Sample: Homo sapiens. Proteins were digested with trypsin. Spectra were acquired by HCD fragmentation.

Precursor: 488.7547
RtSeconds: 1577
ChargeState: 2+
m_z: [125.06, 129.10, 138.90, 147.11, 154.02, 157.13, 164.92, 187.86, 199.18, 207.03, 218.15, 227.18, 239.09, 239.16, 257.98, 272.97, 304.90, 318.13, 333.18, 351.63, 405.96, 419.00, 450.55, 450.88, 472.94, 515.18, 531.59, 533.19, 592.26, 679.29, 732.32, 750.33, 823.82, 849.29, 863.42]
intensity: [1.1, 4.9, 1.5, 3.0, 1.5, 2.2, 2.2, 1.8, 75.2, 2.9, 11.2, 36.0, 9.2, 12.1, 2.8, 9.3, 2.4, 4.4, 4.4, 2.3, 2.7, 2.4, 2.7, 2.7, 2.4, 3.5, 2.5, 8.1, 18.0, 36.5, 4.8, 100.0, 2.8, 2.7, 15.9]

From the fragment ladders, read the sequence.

The precursor at m/z 488.7547 with charge 2+ has a neutral mass of 975.495 Da.

The y ions, taken from the C-terminus, build up from water plus a proton (19.018):
y1 147.11: +128.09 = K
y2 218.15: +71.04 = A
y3 333.18: +115.03 = D
y? 592.26: +259.08 = a gap that could be C(+57.02) + V, or M + Q
y? 679.29: +87.03 = S
y? 750.33: +71.04 = A
y? 863.42: +113.09 = L/I
MH+ minus the last y ion: 113.08 = L/I

Reading, N- to C-terminus: LLAS{259.08}DAK (unresolved stretches are given as masses). Read L as L or I.

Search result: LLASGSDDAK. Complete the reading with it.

259.08: GSD, 259.080 by calculation
Whole peptide: calculated 975.487 Da, measured 975.495.

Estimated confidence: near certain
Identified fragments: {"129.10": "y1-H2O", "147.11": "y1", "199.18": "a2", "218.15": "y2", "227.18": "b2", "333.18": "y3", "592.26": "y6", "679.29": "y7", "732.32": "y8-H2O", "750.33": "y8", "863.42": "y9"}